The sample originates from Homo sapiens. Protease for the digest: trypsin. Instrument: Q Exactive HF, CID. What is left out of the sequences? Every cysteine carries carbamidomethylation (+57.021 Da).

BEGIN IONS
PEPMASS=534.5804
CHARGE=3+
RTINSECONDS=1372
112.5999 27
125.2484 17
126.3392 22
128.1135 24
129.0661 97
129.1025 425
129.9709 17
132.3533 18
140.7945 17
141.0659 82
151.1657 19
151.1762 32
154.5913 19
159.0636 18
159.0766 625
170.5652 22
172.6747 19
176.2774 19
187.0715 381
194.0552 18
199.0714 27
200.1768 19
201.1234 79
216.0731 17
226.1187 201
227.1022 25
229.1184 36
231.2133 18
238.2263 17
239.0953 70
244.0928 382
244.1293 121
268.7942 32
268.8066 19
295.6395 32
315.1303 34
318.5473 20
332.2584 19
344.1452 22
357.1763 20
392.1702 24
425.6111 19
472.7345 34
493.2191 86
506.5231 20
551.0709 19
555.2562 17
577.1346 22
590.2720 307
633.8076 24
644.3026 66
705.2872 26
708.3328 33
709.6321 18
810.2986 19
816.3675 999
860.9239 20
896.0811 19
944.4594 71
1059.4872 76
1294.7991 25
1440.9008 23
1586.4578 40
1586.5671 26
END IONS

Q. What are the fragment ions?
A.
AG internal 129.0661
a2 159.0766
b2 187.0715
DL-CO internal 201.1234
PE internal 227.1022
DL internal 229.1184
b3 244.0928
DK internal 244.1293
y5^2 295.6395
b4 315.1303
DLD internal 344.1452
GADL internal 357.1763
y3 392.1702
y8^2 472.7345
y4 493.2191
b11^2 555.2562
y5 590.2720
y11^2 644.3026
y13^2 708.3328
y7 816.3675
y8 944.4594
y9 1059.4872

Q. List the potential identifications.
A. DAGADLDKPEPTCGR
ID confidence: 99%
Alternative assignments: none

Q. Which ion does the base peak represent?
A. The m/z 816.3675 peak is y7, meaning the last 7 residues (PEPTCGR), charge 1+.